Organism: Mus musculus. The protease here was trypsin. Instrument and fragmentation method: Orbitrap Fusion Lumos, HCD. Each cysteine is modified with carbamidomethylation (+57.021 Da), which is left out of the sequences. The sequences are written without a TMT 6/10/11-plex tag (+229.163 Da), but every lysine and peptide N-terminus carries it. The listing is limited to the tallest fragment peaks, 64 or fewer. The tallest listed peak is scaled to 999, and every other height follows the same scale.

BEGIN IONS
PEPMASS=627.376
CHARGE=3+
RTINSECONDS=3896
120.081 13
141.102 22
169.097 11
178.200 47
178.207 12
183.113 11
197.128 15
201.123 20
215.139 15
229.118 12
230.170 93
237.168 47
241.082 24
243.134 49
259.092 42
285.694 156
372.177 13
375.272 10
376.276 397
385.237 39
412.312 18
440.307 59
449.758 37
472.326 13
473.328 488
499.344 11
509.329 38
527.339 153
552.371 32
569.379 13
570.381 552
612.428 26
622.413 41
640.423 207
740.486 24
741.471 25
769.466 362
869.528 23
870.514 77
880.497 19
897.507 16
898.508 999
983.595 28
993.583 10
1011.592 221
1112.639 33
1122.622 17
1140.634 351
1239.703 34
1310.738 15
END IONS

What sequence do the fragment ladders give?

Precursor at m/z 627.376 and 3+, hence neutral mass 1879.106 Da.

From the C-terminus, the y series, with water plus one proton (19.018) as its origin:
y1 376.276: +357.258 = K(+229.16)
y2 473.328: +97.052 = P
y3 570.381: +97.053 = P
y5 740.486: +170.105 = a gap that could be A + V, or G + L/I
y6 869.528: +129.042 = E
From the final y ion to the full peptide (MH+): 1010.59 = an unread stretch

From a start of one proton (1.007), the b ions read from the N-terminal end:
b2 440.307: +439.300 = a gap that could be L/I + P, after taking off the terminal +229.16
b3 527.339: +87.032 = S
b4 640.423: +113.084 = L/I
b5 769.466: +129.043 = E
b6 898.508: +129.042 = E
b7 1011.592: +113.084 = L/I
b8 1140.634: +129.042 = E
b9 1239.703: +99.069 = V
b10 1310.738: +71.035 = A
Between the last b ion and the whole peptide (MH+ - H2O): 551.36 = an unread stretch

The steps fix [439.300]SLEELEVAPPK, where a mass stands for residues that they leave open. Mass does not tell L from I, so L stands for either.

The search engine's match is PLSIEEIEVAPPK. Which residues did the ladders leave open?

Gap 439.300 -> [TMT6plex]-PL (439.300)
Whole peptide: calculated 1879.107 Da, measured 1879.106.

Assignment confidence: 0.99
Peaks accounted for: 898.508 b(6); 570.381 y(3); 473.328 y(2); 376.276 y(1); 769.466 b(5); 1140.634 b(8); 1011.592 b(7); 640.423 b(4); 285.694 y(3) 2+; 527.339 b(3); 230.170 tag ion; 870.514 a(6); 440.307 b(2); 243.134 int IE; 237.168 y(2) 2+; 259.092 int EE; 622.413 b(4)-H2O; 509.329 b(3)-H2O; 1239.703 b(9); 1112.639 a(8); 552.371 y(3)-H2O; 983.595 a(7); 612.428 a(4); 741.471 a(5); 241.082 int EE-H2O; 740.486 y(5); 869.528 y(6); 141.102 int AP-CO; 201.123 int LS; 880.497 b(6)-H2O; 412.312 a(2); 1122.622 b(8)-H2O; 215.139 int IE-CO; 1310.738 b(10); 372.177 int IEE; 229.118 int EV; 499.344 a(3); 183.113 int LS-H2O; 169.097 int AP; 993.583 b(7)-H2O